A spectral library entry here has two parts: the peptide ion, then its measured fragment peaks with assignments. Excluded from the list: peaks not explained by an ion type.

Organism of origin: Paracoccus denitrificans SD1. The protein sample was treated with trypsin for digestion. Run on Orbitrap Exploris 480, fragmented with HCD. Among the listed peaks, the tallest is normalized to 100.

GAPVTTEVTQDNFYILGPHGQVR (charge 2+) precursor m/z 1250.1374
175.1190, int 15 <y1>
197.1284, int 11 <internal-PV>
226.1184, int 16 <b3>
274.1872, int 7 <y2>
280.1657, int 12 <internal-PVT-H2O>
297.1912, int 9 <a4>
298.1752, int 18 <internal-PVT>
325.1870, int 11 <b4>
399.2235, int 7 <internal-PVTT>
402.2461, int 7 <y3>
426.2342, int 12 <b5>
431.2135, int 4 <internal-VTTE>
459.2660, int 28 <y4>
509.2701, int 9 <b6-H2O>
527.2817, int 7 <b6>
528.2697, int 15 <internal-PVTTE>
596.3246, int 4 <y5>
627.3374, int 16 <internal-PVTTEV>
638.3128, int 12 <b7-H2O>
656.3277, int 14 <b7>
693.3772, int 39 <y6>
727.3962, int 7 <a8>
737.3784, int 10 <b8-H2O>
750.3997, int 100 <y7>
755.3941, int 18 <b8>
838.4276, int 8 <b9-H2O>
856.4409, int 10 <b9>
863.4826, int 67 <y8>
976.5684, int 36 <y9>
1037.5120, int 6 <y18 2+>
1079.5277, int 7 <y19-NH3 2+>
1088.0468, int 14 <y19 2+>
1099.5227, int 8 <b11>
1139.6356, int 32 <y10>
1177.5985, int 10 <y21-NH3 2+>
1186.1128, int 37 <y21 2+>
1241.1306, int 10 <precursor-H2O 2+>
1241.6300, int 24 <precursor-NH3 2+>
1286.6963, int 16 <y11>
1400.7439, int 43 <y12>
1515.7733, int 37 <y13>
1626.8029, int 7 <y14-NH3>
1636.7780, int 3 <b15>
1643.8314, int 32 <y14>
1727.8412, int 6 <y15-NH3>
1744.8770, int 83 <y15>
1843.9401, int 34 <y16>
1955.9794, int 4 <y17-NH3>
1972.9978, int 25 <y17>
2074.0461, int 19 <y18>
2175.0723, int 16 <y19>
How sure: secure

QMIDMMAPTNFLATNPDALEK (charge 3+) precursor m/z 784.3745
216.0977, int 7 <internal-TN>
229.1183, int 7 <internal-ID>
232.1114, int 11 <a2>
233.1647, int 7 <internal-FL-CO>
258.1456, int 7 <y2-H2O>
260.1059, int 15 <b2>
261.1574, int 6 <internal-FL>
276.1555, int 9 <y2>
284.1237, int 12 <internal-PDA>
295.1401, int 23 <internal-PTN-H2O>
313.1506, int 28 <internal-PTN>
356.1602, int 6 <b3-NH3>
360.1591, int 6 <internal-MID>
373.1902, int 9 <b3>
378.1152, int 6 <internal-DMM>
384.1884, int 6 <internal-APTN>
389.2386, int 10 <y3>
397.2086, int 8 <internal-PDAL>
460.2179, int 17 <internal-PTNF>
460.2770, int 20 <y4>
470.2038, int 8 <b4-H2O>
471.1905, int 27 <b4-NH3>
488.2182, int 6 <b4>
601.2465, int 6 <b5-H2O>
602.2317, int 18 <b5-NH3>
619.2581, int 10 <b5>
654.3475, int 5 <y6-H2O>
672.3570, int 80 <y6>
732.2855, int 9 <b6-H2O>
733.2737, int 10 <b6-NH3>
750.2971, int 13 <b6>
786.4005, int 27 <y7>
803.3238, int 21 <b7-H2O>
804.3158, int 14 <b7-NH3>
821.3354, int 35 <b7>
887.4461, int 58 <y8>
940.4755, int 9 <y9-H2O>
958.4841, int 100 <y9>
1001.4205, int 5 <b9-H2O>
1071.5671, int 43 <y10>
1115.4619, int 9 <b10-H2O>
1133.4731, int 13 <b10>
1218.6401, int 11 <y11>
1263.5314, int 10 <b11-NH3>
1280.5454, int 7 <b11>
1332.6753, int 6 <y12>
How sure: secure

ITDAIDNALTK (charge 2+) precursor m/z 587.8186
84.0816, int 5 <immonium K-NH3>
86.0970, int 100 <immonium L/I>
129.1024, int 12 <y1-H2O>
130.0865, int 6 <y1-NH3>
147.1127, int 12 <y1>
157.1341, int 4 <internal-AI-CO>
185.1283, int 2 <internal-AI>
187.1440, int 36 <a2>
197.1287, int 4 <b2-H2O>
215.1393, int 23 <b2>
217.0820, int 6 <internal-TD>
248.1607, int 8 <y2>
288.1181, int 9 <internal-TDA>
301.1151, int 5 <internal-DNA>
312.1551, int 7 <b3-H2O>
330.1657, int 8 <b3>
361.2467, int 2 <y3>
373.2102, int 2 <a4>
401.2024, int 7 <b4>
414.1998, int 4 <internal-AIDN>
432.2834, int 4 <y4>
546.3251, int 9 <y5>
661.3510, int 20 <y6>
774.4337, int 13 <y7>
845.4769, int 14 <y8>
960.5005, int 38 <y9>
1061.5497, int 20 <y10>
How sure: secure

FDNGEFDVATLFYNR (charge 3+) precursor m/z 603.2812
136.0757, int 100 <immonium Y>
158.0922, int 6 <y1-NH3>
175.1189, int 90 <y1>
263.1022, int 13 <b2>
272.1327, int 6 <y2-NH3>
289.1614, int 10 <y2>
452.2255, int 25 <y3>
563.2095, int 13 <b5>
599.2926, int 85 <y4>
712.3756, int 32 <y5>
813.4271, int 36 <y6>
825.3052, int 22 <b7>
866.4542, int 13 <y7-H2O>
884.4547, int 19 <y7>
How sure: secure